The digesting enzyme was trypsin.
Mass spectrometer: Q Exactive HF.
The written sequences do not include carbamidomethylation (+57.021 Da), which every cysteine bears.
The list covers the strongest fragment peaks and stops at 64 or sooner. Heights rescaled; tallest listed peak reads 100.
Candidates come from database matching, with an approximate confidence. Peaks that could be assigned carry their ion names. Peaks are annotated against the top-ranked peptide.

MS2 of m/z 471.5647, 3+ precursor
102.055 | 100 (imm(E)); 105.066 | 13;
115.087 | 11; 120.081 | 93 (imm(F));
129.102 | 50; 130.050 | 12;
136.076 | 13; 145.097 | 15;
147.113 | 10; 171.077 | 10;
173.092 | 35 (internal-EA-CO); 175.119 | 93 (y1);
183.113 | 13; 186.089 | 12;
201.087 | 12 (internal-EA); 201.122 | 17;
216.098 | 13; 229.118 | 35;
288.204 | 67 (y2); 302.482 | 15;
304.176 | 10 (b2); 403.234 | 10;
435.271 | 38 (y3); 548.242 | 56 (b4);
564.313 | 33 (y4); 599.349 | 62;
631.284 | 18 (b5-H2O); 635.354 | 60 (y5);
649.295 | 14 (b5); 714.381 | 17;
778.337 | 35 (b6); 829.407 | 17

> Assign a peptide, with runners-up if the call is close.
- RFEDTEAEFIR (confidence 0.99)